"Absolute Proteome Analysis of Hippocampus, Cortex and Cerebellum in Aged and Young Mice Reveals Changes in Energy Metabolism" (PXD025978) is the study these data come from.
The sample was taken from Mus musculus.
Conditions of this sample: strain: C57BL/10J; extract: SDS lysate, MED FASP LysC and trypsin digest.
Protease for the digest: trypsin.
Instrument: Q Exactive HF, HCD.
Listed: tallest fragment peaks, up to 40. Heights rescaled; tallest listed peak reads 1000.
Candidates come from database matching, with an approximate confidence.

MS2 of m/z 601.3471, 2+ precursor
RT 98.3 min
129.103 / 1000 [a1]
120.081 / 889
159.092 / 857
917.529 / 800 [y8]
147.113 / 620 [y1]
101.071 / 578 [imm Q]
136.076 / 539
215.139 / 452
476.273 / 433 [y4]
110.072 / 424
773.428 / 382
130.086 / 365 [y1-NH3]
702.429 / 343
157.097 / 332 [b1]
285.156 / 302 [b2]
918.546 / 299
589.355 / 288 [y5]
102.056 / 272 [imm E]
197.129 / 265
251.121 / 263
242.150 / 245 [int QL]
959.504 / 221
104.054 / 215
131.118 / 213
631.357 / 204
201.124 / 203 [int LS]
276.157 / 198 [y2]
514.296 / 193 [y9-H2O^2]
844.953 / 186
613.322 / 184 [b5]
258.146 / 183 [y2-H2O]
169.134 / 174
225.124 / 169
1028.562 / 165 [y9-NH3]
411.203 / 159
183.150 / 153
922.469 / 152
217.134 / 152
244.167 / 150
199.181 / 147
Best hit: [Carbamyl]-LQSQLLSIEK
Confidence in the match: likely, 65%
Competing matches: [Carbamyl]-LQSQLLSLEK, unlikely, 25%
The I/L forms fit the peaks equally well.